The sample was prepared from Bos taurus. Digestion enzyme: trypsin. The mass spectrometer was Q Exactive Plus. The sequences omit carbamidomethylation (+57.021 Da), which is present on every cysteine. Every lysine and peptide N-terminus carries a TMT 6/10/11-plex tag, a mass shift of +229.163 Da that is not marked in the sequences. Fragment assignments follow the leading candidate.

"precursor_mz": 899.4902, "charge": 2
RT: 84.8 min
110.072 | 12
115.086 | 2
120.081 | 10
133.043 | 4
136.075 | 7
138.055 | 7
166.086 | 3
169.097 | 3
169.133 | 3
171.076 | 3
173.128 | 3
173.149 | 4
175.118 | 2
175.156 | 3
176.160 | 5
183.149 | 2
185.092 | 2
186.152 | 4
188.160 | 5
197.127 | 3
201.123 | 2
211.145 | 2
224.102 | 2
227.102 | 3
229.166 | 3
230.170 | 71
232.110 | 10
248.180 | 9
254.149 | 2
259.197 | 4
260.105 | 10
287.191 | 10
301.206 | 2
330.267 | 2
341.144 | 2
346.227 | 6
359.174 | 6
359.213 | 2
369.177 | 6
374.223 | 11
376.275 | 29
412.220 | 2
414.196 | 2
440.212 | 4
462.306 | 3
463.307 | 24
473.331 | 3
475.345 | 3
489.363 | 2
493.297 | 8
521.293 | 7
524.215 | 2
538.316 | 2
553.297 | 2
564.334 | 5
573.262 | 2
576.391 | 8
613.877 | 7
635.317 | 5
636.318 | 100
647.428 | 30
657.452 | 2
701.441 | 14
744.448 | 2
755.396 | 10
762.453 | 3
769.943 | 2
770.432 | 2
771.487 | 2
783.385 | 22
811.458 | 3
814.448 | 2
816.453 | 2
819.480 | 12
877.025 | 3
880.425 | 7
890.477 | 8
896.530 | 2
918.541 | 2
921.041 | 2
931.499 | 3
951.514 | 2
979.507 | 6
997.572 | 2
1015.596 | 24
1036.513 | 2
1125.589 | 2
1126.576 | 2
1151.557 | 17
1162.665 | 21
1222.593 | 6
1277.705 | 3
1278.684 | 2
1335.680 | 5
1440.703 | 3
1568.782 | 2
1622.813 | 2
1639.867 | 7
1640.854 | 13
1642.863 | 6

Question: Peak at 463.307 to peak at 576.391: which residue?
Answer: The gap comes to 113.084. The residue that fits is leucine or isoleucine (L/I), residue mass 113.084.

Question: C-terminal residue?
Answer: Lysine [K].

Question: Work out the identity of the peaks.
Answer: y1 +K 376.275, y2 +S 463.307, y3 +I 576.391, y4 +A 647.428, y5 +D 762.453, y6 +G 819.480, y7 +V 918.541, y8 +P 1015.596, y9 +F 1162.665, b1 +G 287.191, b2 +S 374.223, b3 +F 521.293, b4 +D 636.318, b5 +F 783.385, b7 +PV 979.507, b9 +GD 1151.557, b10 +A 1222.593, b11 +I 1335.680, y5-H2O 744.448, a1 259.197, a2 346.227, a3 493.297, a5 755.396, a7 951.514, internal PV-CO 169.133, internal IS-CO 173.128, internal PV 197.127, internal IS 201.123, internal PVG 254.149, internal PVGD 369.177, internal PVGDA 440.212, internal PVGDAI 553.297, immonium F 120.081, intact tag 230.170

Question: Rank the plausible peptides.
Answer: GSFDFPVGDAISK [99%]